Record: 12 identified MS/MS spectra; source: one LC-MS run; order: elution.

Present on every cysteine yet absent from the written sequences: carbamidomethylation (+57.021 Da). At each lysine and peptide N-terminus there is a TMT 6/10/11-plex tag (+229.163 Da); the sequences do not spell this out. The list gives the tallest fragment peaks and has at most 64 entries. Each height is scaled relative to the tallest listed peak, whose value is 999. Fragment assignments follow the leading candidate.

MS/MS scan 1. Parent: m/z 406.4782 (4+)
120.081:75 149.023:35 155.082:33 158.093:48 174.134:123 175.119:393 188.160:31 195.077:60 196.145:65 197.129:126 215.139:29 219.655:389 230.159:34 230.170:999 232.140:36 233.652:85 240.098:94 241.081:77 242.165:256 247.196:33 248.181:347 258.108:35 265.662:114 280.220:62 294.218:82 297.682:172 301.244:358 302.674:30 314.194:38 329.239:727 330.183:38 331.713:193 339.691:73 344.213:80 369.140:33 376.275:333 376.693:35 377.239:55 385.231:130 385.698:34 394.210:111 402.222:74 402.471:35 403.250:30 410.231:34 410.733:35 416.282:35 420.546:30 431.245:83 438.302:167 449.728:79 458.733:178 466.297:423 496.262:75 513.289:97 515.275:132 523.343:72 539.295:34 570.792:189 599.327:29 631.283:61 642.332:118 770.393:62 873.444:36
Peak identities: 158.093 y1-17; 175.119 y1; 230.170 tag ion; 233.652 b2^2; 240.098 internal EQ-18; 258.108 internal EQ; 265.662 y4^2; 297.682 b3^2; 301.244 a1; 314.194 y2-17; 329.239 b1; 330.183 y5^2; 385.231 y3-17; 385.698 y6-17^2; 394.210 y6^2; 402.222 prec-17^4; 402.471 prec-17^4 iso1; 410.231 b5-17^2; 410.733 b5-17^2 iso1; 438.302 a2; 449.728 y7-18^2; 458.733 y7^2; 466.297 b2; 513.289 y4-17; 515.275 y8^2; 570.792 y9-17^2; 642.332 y5-17; 770.393 y6-17
Best match: VHQLEQEQARR
Confidence: 0.99
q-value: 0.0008

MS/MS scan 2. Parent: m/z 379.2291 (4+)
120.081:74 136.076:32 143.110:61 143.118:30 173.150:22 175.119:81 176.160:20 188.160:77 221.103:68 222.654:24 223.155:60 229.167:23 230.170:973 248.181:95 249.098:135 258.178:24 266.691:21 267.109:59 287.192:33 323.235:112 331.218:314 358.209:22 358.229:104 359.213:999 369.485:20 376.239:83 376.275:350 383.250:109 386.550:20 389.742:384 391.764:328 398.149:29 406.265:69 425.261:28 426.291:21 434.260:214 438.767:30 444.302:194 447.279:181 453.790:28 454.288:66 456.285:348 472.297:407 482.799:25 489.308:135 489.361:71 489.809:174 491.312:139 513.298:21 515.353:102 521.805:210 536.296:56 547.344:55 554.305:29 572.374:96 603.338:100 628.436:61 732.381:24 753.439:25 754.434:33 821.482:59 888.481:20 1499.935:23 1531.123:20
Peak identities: 230.170 tag ion; 249.098 internal EH-18; 258.178 y2-17^2; 266.691 y2^2; 267.109 internal EH; 323.235 y3^2; 331.218 a1; 359.213 b1; 376.275 y1; 383.250 y4-17^2; 391.764 y4^2; 398.149 internal MEH; 444.302 a2; 447.279 y5-18^2; 454.288 b2-18; 456.285 y5^2; 472.297 b2; 515.353 y2-17; 521.805 y6^2; 536.296 internal EHIR; 603.338 b3; 628.436 y3-17; 732.381 b4
Best match: EIMEHIRK
Confidence: 0.99
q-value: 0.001

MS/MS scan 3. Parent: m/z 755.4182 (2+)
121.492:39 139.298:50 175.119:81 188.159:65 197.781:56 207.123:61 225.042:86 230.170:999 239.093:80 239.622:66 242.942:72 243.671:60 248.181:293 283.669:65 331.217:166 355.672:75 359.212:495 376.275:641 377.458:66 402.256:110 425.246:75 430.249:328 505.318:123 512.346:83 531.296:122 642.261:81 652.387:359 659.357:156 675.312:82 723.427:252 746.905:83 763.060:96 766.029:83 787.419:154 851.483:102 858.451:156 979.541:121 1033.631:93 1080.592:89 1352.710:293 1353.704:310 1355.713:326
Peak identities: 230.170 tag ion; 331.217 a1; 359.212 b1; 376.275 y1; 402.256 a2; 430.249 b2; 505.318 y2; 531.296 b3; 652.387 y3; 659.357 b4; 723.427 y4; 746.905 prec-17^2; 787.419 b5; 851.483 y5; 858.451 b6; 979.541 y6; 1080.592 y7
Best match: EATQQAFEK
Confidence: 0.99
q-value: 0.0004

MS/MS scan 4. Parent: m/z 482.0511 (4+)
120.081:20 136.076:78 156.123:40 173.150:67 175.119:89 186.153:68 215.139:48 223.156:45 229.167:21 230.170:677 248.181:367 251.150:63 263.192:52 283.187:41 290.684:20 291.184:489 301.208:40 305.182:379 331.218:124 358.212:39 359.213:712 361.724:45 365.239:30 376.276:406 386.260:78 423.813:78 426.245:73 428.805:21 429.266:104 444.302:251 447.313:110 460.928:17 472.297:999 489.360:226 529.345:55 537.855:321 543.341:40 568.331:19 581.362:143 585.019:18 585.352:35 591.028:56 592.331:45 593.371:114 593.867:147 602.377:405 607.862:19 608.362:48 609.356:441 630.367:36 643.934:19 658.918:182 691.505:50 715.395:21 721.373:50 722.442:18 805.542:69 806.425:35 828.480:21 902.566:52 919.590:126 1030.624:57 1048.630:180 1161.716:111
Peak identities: 223.156 internal IH-28; 230.170 tag ion; 251.150 internal IH; 305.182 b3^2; 331.218 a1; 359.213 b1; 361.724 b4^2; 376.276 y1; 423.813 y3^2; 426.245 b5^2; 444.302 a2; 472.297 b2; 489.360 y2; 529.345 y5-17^2; 537.855 y5^2; 581.362 a3; 593.371 y6-18^2; 593.867 y6-17^2; 602.377 y6^2; 609.356 b3; 658.918 y7^2; 715.395 internal ENNK; 722.442 b4
Best match: EIHLENNKLK
Confidence: 0.99
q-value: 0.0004

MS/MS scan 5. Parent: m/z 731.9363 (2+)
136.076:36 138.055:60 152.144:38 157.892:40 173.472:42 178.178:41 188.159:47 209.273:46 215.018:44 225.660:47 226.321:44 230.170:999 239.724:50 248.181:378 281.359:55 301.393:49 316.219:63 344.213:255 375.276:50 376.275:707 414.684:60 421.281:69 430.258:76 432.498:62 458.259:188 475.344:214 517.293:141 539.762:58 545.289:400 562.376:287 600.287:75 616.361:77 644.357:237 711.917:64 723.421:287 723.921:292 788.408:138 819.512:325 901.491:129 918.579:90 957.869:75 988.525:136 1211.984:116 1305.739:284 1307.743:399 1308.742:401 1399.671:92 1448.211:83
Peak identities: 230.170 tag ion; 316.219 a1; 344.213 b1; 376.275 y1; 430.258 a2; 458.259 b2; 475.344 y2; 517.293 a3; 545.289 b3; 562.376 y3; 616.361 a4; 644.357 b4; 723.421 prec-17^2; 723.921 prec-17^2 iso1; 788.408 b6; 819.512 y6; 901.491 b7; 918.579 y7; 988.525 b8
Best match: NNSVSGLSVK
Confidence: 0.99
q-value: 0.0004

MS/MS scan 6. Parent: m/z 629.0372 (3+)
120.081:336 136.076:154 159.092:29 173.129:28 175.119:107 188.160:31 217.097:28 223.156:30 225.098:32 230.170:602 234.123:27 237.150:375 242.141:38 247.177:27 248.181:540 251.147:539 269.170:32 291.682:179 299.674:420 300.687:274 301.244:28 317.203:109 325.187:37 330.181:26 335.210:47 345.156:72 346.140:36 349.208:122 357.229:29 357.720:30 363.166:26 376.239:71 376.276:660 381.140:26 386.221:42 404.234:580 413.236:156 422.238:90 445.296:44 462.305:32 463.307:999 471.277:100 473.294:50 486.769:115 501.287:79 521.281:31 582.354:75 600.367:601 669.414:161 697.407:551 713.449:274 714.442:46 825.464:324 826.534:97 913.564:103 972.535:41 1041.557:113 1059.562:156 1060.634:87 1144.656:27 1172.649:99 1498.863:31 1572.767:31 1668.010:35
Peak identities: 120.081 imm. F; 225.098 internal HS; 230.170 tag ion; 291.682 y3-18^2; 300.687 y3^2; 317.203 b1; 325.187 internal PVQ; 345.156 internal QFS-18; 357.229 y4^2; 363.166 internal QFS; 376.239 a2; 376.276 y1; 386.221 b2-18; 404.234 b2; 422.238 internal PPVQ; 445.296 y2-18; 463.307 y2; 473.294 a3; 501.287 b3; 582.354 y3-18; 600.367 y3; 669.414 a5; 697.407 b5; 713.449 y4; 825.464 b6; 826.534 y5; 913.564 y6; 972.535 b7; 1041.557 b8-18; 1059.562 b8; 1060.634 y7; 1144.656 a9; 1172.649 b9
Best match: SSPPVQFSLLHSK
Confidence: 0.99
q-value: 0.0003

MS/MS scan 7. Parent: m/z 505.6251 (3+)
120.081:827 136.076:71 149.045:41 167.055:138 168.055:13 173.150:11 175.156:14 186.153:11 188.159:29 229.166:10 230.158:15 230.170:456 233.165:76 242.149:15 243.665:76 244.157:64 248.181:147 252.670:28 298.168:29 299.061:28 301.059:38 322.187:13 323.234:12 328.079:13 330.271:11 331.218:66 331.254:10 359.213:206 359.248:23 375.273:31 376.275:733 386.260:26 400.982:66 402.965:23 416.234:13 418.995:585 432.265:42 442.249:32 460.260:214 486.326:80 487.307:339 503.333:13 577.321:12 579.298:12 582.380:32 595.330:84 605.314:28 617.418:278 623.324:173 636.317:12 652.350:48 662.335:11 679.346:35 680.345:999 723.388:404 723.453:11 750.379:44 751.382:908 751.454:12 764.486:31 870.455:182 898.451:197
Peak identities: 120.081 imm. F; 136.076 imm. Y; 230.170 tag ion; 242.149 internal LQ; 244.157 y2-17^2; 252.670 y2^2; 331.218 a1; 359.213 b1; 359.248 y1-17; 376.275 y1; 432.265 a2; 442.249 b2-18; 460.260 b2; 486.326 y2-18; 487.307 y2-17; 595.330 a3; 605.314 b3-18; 617.418 y3; 623.324 b3; 652.350 a4; 662.335 b4-18; 680.345 b4; 723.388 a5; 751.382 b5; 764.486 y4; 870.455 a6; 898.451 b6
Best match: ETYGAFLQK
Confidence: 0.99
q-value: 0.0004

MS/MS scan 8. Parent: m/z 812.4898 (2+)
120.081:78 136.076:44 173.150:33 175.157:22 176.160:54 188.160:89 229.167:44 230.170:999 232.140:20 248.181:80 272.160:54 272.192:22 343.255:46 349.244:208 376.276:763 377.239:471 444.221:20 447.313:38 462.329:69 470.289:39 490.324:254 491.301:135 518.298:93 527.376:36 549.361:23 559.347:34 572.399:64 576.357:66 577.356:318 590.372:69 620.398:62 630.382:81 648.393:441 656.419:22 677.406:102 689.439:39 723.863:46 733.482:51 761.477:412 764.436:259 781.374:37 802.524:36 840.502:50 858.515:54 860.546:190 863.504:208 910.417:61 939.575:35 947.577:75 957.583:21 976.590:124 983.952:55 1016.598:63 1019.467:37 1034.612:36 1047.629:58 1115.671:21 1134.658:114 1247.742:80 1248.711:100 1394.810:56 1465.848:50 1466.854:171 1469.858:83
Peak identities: 120.081 imm. F; 230.170 tag ion; 272.160 internal LSA; 349.244 a1; 376.276 y1; 377.239 b1; 462.329 a2; 490.324 b2; 491.301 y2; 549.361 a3; 559.347 b3-18; 577.356 b3; 590.372 y3; 620.398 a4; 630.382 b4-18; 648.393 b4; 677.406 y4; 733.482 a5; 761.477 b5; 764.436 y5; 860.546 b6; 863.504 y6; 947.577 b7; 976.590 y7; 1016.598 b8-18; 1034.612 b8; 1047.629 y8; 1115.671 b9-18; 1134.658 y9; 1247.742 y10; 1248.711 b10
Best match: FLSAIVSSVDK
Confidence: 0.99
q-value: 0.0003

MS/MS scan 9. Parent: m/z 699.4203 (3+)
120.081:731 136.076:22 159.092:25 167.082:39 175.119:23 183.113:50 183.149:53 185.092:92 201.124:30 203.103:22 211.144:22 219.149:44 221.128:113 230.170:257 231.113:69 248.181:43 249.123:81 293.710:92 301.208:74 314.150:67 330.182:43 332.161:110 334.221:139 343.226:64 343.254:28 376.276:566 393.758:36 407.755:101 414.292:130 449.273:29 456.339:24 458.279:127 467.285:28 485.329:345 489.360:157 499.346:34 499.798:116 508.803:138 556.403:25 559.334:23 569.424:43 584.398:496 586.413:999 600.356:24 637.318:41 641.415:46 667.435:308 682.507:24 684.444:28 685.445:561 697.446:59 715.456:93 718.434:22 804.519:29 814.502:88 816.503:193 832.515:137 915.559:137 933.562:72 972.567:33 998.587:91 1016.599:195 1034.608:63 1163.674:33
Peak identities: 120.081 imm. F; 183.113 internal VT-18; 183.149 internal PL-28; 185.092 internal TT-18; 201.124 internal VT; 203.103 internal TT; 211.144 internal PL; 221.128 internal TF-28; 230.170 tag ion; 231.113 internal TF-18; 249.123 internal TF; 293.710 y3^2; 301.208 b1; 376.276 y1; 414.292 b2; 485.329 b3; 489.360 y2; 556.403 a4; 584.398 b4; 586.413 y3; 667.435 b5-18; 685.445 b5; 697.446 y4-18; 715.456 y4; 804.519 a6; 814.502 b6-18; 816.503 y5; 832.515 b6; 933.562 b7; 1016.599 b8-18; 1034.608 b8
Best match: ALAVTFTTFVTEPLK
Confidence: 0.99
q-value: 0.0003

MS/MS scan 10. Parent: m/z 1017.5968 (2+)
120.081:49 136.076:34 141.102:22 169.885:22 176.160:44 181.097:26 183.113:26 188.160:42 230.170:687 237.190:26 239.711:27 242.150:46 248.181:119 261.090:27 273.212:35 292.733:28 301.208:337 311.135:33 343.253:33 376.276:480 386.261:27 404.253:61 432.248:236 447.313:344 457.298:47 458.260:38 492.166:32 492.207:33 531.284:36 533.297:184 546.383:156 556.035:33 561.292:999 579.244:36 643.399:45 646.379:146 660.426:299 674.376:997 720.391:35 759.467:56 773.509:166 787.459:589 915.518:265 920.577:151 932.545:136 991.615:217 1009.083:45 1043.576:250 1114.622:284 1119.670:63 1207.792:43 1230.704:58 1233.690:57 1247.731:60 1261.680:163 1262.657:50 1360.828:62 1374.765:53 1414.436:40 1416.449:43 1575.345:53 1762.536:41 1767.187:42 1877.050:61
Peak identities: 120.081 imm. F; 230.170 tag ion; 242.150 internal IQ; 261.090 internal ME; 273.212 a1; 301.208 b1; 376.276 y1; 404.253 a2; 432.248 b2; 447.313 y2; 533.297 a3; 546.383 y3; 561.292 b3; 643.399 y4-17; 646.379 a4; 660.426 y4; 674.376 b4; 759.467 a5; 773.509 y5; 787.459 b5; 915.518 b6; 920.577 y6; 991.615 y7; 1009.083 prec-17^2; 1043.576 b7; 1114.622 b8; 1119.670 y8; 1230.704 y9-17; 1233.690 a9; 1247.731 y9; 1261.680 b9; 1360.828 y10; 1374.765 b10
Best match: AMEIIQQAFINVAK
Confidence: 0.99
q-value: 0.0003

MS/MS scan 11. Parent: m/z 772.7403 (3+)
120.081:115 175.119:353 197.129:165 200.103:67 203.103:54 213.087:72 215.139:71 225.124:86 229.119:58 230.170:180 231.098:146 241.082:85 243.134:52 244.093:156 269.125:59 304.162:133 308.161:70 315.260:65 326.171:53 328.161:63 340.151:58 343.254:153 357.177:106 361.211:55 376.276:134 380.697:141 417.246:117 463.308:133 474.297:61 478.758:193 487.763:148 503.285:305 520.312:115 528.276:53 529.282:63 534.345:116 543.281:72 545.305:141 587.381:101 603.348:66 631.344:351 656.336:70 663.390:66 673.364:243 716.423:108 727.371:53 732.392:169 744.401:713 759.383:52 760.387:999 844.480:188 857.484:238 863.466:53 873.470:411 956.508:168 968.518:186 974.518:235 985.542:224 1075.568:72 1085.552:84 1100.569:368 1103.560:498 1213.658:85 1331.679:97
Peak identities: 175.119 y1; 197.129 internal LT-18; 200.103 internal AQ; 203.103 internal TE-28; 213.087 internal TE-18; 215.139 internal LT; 225.124 internal EL-18; 229.119 internal ID; 230.170 tag ion; 231.098 internal TE; 243.134 internal EL; 244.093 internal DQ; 304.162 y2; 315.260 a1; 328.161 internal AQQ; 343.254 b1; 357.177 internal IDQ; 417.246 y3; 503.285 b2; 528.276 y4-17; 545.305 y4; 603.348 a3; 631.344 b3; 656.336 y5-17; 673.364 y5; 727.371 y6-17; 732.392 a4; 744.401 y6; 760.387 b4; 857.484 y7; 873.470 b5; 956.508 b6-18; 968.518 y8-17; 974.518 b6; 985.542 y8; 1075.568 a7; 1085.552 b7-18; 1100.569 y9; 1103.560 b7; 1213.658 y10; 1331.679 b9
Best match: LCQELTEIDQLAQQLER
Confidence: 0.99
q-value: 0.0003

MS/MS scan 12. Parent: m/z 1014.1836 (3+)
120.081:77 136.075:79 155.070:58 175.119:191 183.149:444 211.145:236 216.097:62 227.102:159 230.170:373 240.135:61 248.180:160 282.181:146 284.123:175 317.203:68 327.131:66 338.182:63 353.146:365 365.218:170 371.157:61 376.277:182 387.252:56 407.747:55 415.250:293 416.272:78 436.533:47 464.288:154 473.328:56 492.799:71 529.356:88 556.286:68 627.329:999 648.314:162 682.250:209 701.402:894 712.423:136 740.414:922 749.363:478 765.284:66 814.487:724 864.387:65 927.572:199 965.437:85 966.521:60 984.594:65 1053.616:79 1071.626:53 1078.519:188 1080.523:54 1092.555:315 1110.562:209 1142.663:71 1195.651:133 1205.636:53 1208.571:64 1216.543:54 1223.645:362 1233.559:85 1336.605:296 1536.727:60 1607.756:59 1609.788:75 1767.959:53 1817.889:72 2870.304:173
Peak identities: 120.081 imm. F; 136.075 imm. Y; 175.119 y1; 183.149 internal LP-28; 211.145 internal LP; 227.102 internal PE; 230.170 tag ion; 282.181 internal PIA; 284.123 internal PEG; 327.131 internal YY; 338.182 y2; 371.157 internal PEGS; 387.252 a2; 415.250 b2; 627.329 b4; 648.314 y4; 712.423 a5; 740.414 b5; 749.363 y5; 864.387 y6; 965.437 y7; 1078.519 y8; 1092.555 b9-18; 1110.562 b9; 1195.651 a10; 1205.636 b10-18; 1223.645 b10; 1336.605 y10; 1536.727 y12; 1607.756 y13; 1817.889 y15
Best match: GQPDLPEGSLPIATVEELTDTFYYR
Confidence: 0.99
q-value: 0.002

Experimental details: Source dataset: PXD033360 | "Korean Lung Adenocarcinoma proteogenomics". The sample comes from Homo sapiens. Sample conditions: material: lung tissue; clinical group: never-smoker lung adenocarcinoma without EGFR or ALK alteration; extract: tryptic peptides, high-pH reversed-phase fraction, global proteome; fraction: 5. The digesting enzyme was trypsin. Tandem mass spectra were obtained on Q Exactive by means of HCD fragmentation.